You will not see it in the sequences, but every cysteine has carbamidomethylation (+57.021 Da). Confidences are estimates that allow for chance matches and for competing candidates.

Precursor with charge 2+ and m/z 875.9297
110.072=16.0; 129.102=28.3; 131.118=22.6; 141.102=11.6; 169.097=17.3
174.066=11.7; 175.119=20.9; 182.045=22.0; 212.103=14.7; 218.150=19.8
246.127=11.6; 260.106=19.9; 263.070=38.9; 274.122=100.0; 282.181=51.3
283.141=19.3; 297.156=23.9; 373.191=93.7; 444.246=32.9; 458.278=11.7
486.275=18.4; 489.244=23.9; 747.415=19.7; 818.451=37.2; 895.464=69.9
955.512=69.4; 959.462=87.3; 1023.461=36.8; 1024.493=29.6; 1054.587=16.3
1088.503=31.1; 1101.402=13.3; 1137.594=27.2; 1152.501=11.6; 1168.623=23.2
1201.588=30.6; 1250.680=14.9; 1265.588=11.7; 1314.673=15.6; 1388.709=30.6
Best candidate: LCVILEPM[Oxidation]QELM[Oxidation]SR
Reliability: 0.90
Also possible: none close
Mods: oxidation on M8 and oxidation on M12
Formula: C73H127N19O24S3
Theoretical neutral mass: 1749.8464 Da
Precursor error: -0.9 ppm
Share of listed intensity explained: 40%
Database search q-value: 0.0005
Precursor neutral mass: 1749.845 Da
Order not fixed by the main ion series: L1-C2, P7-S13
Fragment assignments: {"175.119": "y1", "246.127": "a2", "274.122": "b2", "373.191": "b3", "458.278": "a4", "486.275": "b4", "959.462": "y8-CH4SO", "1023.461": "y8", "1088.503": "y9-CH4SO", "1152.501": "y9", "1201.588": "y10-CH4SO", "1265.588": "y10", "1314.673": "y11-CH4SO"}

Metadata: Species listed for the study: Spodoptera frugiperda and Trichoplusia ni. Recorded for this sample: strain: Sf21; material: cells; extract: tryptic peptides, high pH reversed-phase prefractionated; method: MaxQuant Andromeda peak list, HCD FTMS. Protein cleavage by trypsin. Charge deconvolution was applied to those fragments whose charge was readable.